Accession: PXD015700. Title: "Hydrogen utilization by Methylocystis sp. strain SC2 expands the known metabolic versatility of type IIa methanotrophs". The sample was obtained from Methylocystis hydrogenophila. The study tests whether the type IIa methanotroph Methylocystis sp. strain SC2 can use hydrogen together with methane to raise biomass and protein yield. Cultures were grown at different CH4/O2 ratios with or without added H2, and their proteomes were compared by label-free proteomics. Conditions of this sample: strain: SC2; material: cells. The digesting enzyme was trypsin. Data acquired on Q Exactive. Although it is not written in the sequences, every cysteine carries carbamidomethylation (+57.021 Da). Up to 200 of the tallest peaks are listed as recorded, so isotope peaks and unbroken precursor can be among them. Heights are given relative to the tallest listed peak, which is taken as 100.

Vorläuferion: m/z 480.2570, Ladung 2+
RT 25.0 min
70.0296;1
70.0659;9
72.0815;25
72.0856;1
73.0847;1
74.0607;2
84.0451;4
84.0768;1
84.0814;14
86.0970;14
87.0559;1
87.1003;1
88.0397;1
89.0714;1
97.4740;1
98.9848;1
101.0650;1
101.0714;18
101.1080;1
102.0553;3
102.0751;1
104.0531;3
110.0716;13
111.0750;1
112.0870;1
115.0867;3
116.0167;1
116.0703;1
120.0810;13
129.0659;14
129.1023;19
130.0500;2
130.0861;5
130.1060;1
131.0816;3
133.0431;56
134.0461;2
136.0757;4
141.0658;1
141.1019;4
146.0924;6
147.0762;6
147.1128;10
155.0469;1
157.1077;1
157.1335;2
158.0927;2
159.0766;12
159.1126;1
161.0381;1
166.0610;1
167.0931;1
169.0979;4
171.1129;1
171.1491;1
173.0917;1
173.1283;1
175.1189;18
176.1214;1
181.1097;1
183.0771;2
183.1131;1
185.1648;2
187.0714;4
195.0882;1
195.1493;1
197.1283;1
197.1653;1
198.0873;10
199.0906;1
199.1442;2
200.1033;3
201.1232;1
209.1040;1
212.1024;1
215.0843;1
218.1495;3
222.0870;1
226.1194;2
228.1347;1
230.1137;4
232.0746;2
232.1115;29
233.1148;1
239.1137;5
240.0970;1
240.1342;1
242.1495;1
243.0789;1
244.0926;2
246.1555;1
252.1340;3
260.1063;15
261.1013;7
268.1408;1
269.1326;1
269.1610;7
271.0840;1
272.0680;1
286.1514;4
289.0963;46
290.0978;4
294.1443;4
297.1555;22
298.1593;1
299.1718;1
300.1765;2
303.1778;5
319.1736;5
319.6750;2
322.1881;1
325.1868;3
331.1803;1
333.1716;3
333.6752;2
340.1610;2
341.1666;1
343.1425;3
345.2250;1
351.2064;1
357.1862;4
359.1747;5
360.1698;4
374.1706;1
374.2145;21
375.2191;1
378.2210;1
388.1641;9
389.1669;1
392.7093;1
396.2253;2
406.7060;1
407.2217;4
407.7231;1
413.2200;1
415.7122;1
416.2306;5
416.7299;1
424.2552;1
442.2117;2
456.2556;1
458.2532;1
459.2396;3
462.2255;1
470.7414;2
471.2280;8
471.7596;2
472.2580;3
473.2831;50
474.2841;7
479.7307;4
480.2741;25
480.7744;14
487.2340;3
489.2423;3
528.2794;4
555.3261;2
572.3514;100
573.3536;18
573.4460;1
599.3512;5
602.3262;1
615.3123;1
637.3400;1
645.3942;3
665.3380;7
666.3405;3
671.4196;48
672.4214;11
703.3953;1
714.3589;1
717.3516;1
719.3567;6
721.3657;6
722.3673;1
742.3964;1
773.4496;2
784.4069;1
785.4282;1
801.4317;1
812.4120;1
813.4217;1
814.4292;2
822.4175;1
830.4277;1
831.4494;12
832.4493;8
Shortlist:
  GACVVVAQR (0.99)
Chemical formula: C39H70N14O12S
Theoretical neutral mass: 958.5018 Da
Precursor mass error: -2.5 ppm
Intensity explained: 59%
Bond coverage: 7 of 8
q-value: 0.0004
Labelled peaks:
72.08: imm V
73.08: imm V 13C
84.05: imm Q-NH3
101.07: a2
102.08: a2 13C
112.09: imm R-NH3
129.07: b2
133.04: imm C(cam)
134.05: imm C(cam) 13C
157.11: y1-H2O
158.09: y1-NH3
171.11: internal-VA
171.15: internal-VV-CO
175.12: y1
176.12: y1 13C
199.14: internal-VV
200.10: internal-AQ
232.07: internal-AC
232.11: internal-CV-CO
233.11: internal-CV-CO 13C
260.11: internal-CV
261.10: a3
271.08: b3-H2O
286.15: y2-NH3
289.10: b3
290.10: b3 13C
299.17: internal-VAQ
303.18: y2
357.19: y3-NH3
359.17: internal-CVV
360.17: a4
374.21: y3
375.22: y3 13C
388.16: b4
389.17: b4 13C
416.23: y7++
416.73: y7++ 13C
456.26: y4-NH3
459.24: a5
473.28: y4
474.28: y4 13C
487.23: b5
555.33: y5-NH3
572.35: y5
573.35: y5 13C
671.42: y6
672.42: y6 13C
814.43: y7-NH3
831.45: y7
832.45: y7 13C